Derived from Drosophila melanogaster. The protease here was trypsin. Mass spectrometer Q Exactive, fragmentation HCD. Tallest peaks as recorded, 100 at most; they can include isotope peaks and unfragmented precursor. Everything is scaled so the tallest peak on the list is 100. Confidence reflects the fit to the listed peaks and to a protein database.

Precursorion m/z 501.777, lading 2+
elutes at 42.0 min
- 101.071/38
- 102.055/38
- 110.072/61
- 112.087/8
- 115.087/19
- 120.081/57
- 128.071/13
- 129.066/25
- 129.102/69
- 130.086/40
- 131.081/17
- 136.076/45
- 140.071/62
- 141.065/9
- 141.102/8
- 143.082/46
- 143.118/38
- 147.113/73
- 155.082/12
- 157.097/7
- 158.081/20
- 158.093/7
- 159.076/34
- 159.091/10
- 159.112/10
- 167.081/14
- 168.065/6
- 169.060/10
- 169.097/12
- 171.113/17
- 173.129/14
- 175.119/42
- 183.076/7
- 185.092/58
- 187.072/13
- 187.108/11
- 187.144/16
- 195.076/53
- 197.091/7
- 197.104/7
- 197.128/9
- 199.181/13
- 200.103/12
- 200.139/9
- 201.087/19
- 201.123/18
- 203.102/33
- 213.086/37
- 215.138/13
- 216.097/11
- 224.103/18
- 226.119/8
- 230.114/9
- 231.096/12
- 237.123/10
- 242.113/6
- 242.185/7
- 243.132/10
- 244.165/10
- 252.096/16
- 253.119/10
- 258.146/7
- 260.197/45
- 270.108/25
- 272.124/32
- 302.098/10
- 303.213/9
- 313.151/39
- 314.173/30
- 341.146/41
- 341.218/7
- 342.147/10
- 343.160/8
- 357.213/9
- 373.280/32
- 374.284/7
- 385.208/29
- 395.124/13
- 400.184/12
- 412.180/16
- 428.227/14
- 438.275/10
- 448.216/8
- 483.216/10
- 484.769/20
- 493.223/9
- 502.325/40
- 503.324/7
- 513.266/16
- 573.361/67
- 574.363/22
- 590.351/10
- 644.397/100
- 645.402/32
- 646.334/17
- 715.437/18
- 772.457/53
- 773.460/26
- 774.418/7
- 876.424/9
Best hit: ETGAAAELLK, confident
PTMs: none | Elemental formula: C43H75N11O16 | Calculated monoisotopic mass: 1001.5393 Da | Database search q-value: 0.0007 | Observed mass: 1001.539 Da | Order taken from the database: E1-T2, A6-E7
Peak identities: y1+ (147.11), y2+ (260.20), y3+ (373.28), y5+ (573.36), y6+ (644.40), y7+ (715.44), y8+ (772.46), b2+ (231.10), y1-H2O+ (129.10), y1-NH3+ (130.09), y2-H2O+ (242.19), b2-H2O+ (213.09), b3-H2O+ (270.11), b4-H2O+ (341.15), b5-H2O+ (412.18), b6-H2O+ (483.22), a1+ (102.06), a2+ (203.10), int GAA (200.10), int TGA (230.11), int AAE (272.12), int AEL (314.17), int AAAE (343.16), int AAEL (385.21), b4-H2O+ iso1 (342.15), y3+ iso1 (374.28), y5+ iso1 (574.36), y6+ iso1 (645.40), y8+ iso1 (773.46)